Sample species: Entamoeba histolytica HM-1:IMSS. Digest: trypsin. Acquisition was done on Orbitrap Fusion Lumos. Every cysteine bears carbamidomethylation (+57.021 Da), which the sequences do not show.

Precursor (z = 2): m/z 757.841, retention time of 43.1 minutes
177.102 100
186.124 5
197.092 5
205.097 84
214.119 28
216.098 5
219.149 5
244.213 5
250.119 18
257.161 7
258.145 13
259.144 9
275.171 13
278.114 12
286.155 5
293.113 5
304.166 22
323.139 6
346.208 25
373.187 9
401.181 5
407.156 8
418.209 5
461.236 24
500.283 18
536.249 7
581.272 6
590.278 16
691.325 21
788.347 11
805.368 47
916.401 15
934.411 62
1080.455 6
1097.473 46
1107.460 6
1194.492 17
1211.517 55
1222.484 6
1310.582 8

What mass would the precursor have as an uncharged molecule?
1513.667 Da, found by subtracting 1.00728 from the m/z and multiplying the difference by 2.

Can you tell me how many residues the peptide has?
Length: 13 residues.

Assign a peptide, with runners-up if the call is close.
1) GFVNYENTEDAQK: 0.99

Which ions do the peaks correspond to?
177.10 a2; 205.10 b2; 934.41 y8; 1211.52 y10; 805.37 y7; 1097.47 y9; 214.12 int VN; 346.21 y3; 461.24 y4; 304.17 b3; 691.33 y6; 250.12 int NY-CO; 1194.49 y10-NH3; 590.28 y5; 916.40 y8-H2O; 275.17 y2; 258.15 y2-NH3; 278.11 int NY; 788.35 y7-NH3; 407.16 int NYE; 1310.58 y11; 257.16 y2-H2O; 581.27 b5; 1080.46 y9-NH3; 216.10 int NT; 286.16 b3-H2O; 418.21 b4; 186.12 int VN-CO; 293.11 int YE; 401.18 b4-NH3

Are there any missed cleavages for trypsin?
None.